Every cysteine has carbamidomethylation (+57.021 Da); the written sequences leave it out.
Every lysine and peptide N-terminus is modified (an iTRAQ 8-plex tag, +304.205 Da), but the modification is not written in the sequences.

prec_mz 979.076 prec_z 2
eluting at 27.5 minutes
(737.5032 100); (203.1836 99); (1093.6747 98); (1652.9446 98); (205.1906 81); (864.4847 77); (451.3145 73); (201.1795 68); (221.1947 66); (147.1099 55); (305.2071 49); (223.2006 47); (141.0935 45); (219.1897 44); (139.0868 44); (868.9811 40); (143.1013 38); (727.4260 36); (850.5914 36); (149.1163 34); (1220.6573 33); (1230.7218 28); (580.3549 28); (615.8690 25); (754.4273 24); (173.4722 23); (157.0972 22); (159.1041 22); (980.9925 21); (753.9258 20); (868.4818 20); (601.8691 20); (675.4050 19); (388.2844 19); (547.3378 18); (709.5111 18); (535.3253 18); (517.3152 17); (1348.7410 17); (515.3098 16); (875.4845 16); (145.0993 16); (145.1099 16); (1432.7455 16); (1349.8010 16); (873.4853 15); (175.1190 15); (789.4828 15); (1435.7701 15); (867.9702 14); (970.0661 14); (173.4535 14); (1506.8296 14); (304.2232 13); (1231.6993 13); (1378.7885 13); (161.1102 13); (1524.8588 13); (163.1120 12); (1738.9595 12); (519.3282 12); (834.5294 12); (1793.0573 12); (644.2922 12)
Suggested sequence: KIQDHFEK
Match confidence: 0.99
Mods: only the fixed ones | Formula: C68[13C]21H145N22[15N]3O23 | Monoisotopic mass: 1956.1561 Da | Matched intensity: 32% | Backbone bonds with an ion: 6 of 7 | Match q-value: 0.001 | Neutral mass: 1956.137 Da | Order taken from the database: Q3-D4
Fragment matches:
  451.3145 y1
  580.3549 y2
  727.4260 y3
  864.4847 y4
  1220.6573 y7
  737.5032 b1
  850.5914 b2
  1093.6747 b4
  547.3378 b4 2+
  1230.7218 b5
  615.8690 b5 2+
  1506.8296 b7
  753.9258 b7 2+
  709.5111 a1
  970.0661 prec-H2O 2+
  754.4273 b7 2+ isotope

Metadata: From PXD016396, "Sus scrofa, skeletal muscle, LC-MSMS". Origin (species): Sus scrofa domesticus. Sample details: run type: fraction series; strain: Duroc x Landrace x Large White crossbred; material: longissimus dorsi skeletal muscle; multiplexed diets: control (1.31% lysine), lysine deficiency (0.83% lysine), lysine rescue, pooled reference; fraction: 12. Digestion protease: trypsin. Mass spectrometer Orbitrap Fusion, fragmentation HCD.